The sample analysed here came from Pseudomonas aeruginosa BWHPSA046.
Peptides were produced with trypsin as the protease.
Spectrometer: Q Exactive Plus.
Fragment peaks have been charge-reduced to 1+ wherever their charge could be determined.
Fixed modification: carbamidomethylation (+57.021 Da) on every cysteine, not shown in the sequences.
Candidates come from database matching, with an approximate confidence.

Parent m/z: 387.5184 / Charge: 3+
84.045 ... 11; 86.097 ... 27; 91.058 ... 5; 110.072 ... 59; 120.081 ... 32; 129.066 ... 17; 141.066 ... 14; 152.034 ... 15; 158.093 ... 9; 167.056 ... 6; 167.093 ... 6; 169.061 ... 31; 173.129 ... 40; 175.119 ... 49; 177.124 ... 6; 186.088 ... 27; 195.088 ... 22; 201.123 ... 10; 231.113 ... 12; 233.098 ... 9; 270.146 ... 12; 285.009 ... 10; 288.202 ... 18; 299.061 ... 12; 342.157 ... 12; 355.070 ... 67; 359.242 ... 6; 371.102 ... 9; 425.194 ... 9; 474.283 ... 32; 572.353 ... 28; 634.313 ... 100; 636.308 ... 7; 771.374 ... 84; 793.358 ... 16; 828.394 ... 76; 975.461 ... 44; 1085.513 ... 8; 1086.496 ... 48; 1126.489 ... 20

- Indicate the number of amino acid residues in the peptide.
  It has 9 residues.

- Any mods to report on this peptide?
  No modification to report.

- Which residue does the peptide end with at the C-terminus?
  R, arginine.

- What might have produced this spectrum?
    GQFGHCWIR	confident, 99%

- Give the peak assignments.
  84.045 = Imm-Q-NH3; 86.097 = Imm-L/I; 110.072 = Imm-H; 120.081 = Imm-F; 158.093 = a2; 167.093 = GH-CO internal; 169.061 = b2-NH3; 175.119 = y1; 186.088 = b2; 195.088 = GH internal; 288.202 = y2; 342.157 = FGH internal; 474.283 = y3; 634.313 = y4; 771.374 = y5; 828.394 = y6; 975.461 = y7; 1086.496 = y8-NH3

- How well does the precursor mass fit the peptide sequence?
  We calculate m/z 387.5188, so the error is -1.0 ppm.

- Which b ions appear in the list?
  b2.